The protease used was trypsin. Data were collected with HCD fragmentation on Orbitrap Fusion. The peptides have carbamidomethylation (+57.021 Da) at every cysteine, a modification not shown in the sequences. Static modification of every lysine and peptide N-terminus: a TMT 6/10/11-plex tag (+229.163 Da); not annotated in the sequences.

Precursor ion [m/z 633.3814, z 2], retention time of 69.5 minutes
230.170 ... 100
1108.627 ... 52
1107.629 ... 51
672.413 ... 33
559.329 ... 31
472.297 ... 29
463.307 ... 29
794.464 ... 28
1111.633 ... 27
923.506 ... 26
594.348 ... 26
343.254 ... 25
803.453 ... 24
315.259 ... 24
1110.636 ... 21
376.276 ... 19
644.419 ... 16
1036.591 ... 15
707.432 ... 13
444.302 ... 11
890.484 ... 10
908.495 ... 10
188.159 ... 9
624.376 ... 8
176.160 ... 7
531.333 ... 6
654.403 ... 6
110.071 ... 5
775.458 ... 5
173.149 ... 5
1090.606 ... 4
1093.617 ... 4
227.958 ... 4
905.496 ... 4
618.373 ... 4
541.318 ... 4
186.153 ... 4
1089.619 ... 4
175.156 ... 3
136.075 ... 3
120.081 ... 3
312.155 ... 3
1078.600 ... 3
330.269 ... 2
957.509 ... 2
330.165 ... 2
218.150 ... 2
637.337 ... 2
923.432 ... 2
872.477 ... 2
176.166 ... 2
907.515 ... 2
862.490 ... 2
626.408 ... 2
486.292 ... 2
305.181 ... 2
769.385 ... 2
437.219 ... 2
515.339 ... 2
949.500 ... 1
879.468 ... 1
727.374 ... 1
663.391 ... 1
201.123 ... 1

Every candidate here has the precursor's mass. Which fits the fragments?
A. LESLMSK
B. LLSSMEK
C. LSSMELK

A, namely LESLMSK. The number of matched b and y ions is 12 for A, 4 for B and 4 for C.

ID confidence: 99%
Interpreted peaks:
376.276  y1+
463.307  y2+
594.348  y3+
707.432  y4+
794.464  y5+
923.506  y6+
343.254  b1+
472.297  b2+
559.329  b3+
672.413  b4+
803.453  b5+
890.484  b6+
905.496  y6-H2O+
541.318  b3-H2O+
654.403  b4-H2O+
872.477  b6-H2O+
315.259  a1+
444.302  a2+
531.333  a3+
644.419  a4+
775.458  a5+
862.490  a6+
624.376  parent-H2O++
201.123  int. SL
312.155  int. ESL-H2O
330.165  int. ESL
230.170  cleaved tag